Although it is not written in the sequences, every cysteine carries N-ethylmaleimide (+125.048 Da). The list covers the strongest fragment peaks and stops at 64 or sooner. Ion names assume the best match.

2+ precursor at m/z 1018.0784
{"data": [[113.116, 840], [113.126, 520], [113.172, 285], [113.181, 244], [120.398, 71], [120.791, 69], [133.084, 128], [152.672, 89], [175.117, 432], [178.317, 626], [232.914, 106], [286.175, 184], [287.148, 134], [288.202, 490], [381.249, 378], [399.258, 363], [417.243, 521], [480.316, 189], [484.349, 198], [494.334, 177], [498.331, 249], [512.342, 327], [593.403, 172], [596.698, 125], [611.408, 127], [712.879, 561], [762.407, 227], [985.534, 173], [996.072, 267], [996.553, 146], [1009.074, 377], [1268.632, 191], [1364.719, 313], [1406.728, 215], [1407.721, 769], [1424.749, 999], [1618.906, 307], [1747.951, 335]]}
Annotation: 175.117 is y1, 288.202 is y2, 417.243 is y3, 985.534 is y8, 1424.749 is y13, 712.879 is y13++, 762.407 is y14++, 286.175 is b3, 399.258 is b4, 512.342 is b5, 611.408 is b6, 1618.906 is b16, 1747.951 is b17, 1406.728 is y13-H2O, 1407.721 is y13-NH3, 381.249 is b4-H2O, 494.334 is b5-H2O, 593.403 is b6-H2O, 484.349 is a5, 1009.074 is parent-H2O++
Sequences that fit: {"ALTLLVPVGGELPSRDEIR": "fairly high"}
Modifications: none
Calculated mass: 2034.1473 Da
Share of listed intensity explained: 61%
Bond coverage: 8 of 18
Precursor neutral mass: 2034.142 Da

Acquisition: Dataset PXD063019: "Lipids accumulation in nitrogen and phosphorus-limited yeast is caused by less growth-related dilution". Species listed for the study: Yarrowia lipolytica and Rhodotorula toruloides. Conditions of this sample: strain: IFO0880; material: cells; method: label-free data-dependent acquisition, Orbitrap Fusion Lumos. Digestion was done with trypsin. Fragmented using HCD.